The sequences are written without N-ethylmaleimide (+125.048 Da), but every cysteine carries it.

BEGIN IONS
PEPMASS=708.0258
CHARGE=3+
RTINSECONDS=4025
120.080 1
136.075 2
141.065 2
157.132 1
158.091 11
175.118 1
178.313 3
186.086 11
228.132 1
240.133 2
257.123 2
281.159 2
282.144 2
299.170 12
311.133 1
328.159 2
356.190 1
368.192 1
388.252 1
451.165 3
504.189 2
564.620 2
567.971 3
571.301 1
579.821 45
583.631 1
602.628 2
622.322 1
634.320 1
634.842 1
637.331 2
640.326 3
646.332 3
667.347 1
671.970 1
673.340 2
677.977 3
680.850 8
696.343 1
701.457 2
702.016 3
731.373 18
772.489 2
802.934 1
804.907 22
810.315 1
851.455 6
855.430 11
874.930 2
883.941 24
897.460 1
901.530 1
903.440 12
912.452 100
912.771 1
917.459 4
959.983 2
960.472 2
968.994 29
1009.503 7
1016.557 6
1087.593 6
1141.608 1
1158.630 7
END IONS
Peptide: NALGGTFTSDPFSLSARPQR
Match probability: 99%
Alternative assignments: nothing close
Modified residues: none | Error: -2.2 ppm | Observed mass: 2121.056 Da | Residues whose order the peaks leave open: N1-A2, P11-Q19
Fragment annotation:
120.080 immonium F
158.091 a(2)
175.118 y(1)
186.086 b(2)
228.132 int(LGG)
281.159 b(3)-H2O
282.144 b(3)-NH3
299.170 b(3)
356.190 b(4)
571.301 y(10)-NH3++
579.821 y(10)++
637.331 y(11)++
646.332 y(18)+++
680.850 y(12)++
702.016 precursor-H2O+++
731.373 y(13)++
804.907 y(14)++
855.430 y(15)++
874.930 y(16)-H2O++
883.941 y(16)++
903.440 y(17)-H2O++
912.452 y(17)++
959.983 y(18)-H2O++
960.472 y(18)-NH3++
968.994 y(18)++
1141.608 y(10)-NH3
1158.630 y(10)

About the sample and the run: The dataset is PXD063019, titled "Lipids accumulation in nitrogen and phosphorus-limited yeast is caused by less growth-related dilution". Species in the dataset: Yarrowia lipolytica and Rhodotorula toruloides. Sample conditions: strain: IFO0880; material: cells; method: label-free data-dependent acquisition, Orbitrap Fusion Lumos. The proteins were cleaved with trypsin. The technique used to fragment the peptides was HCD.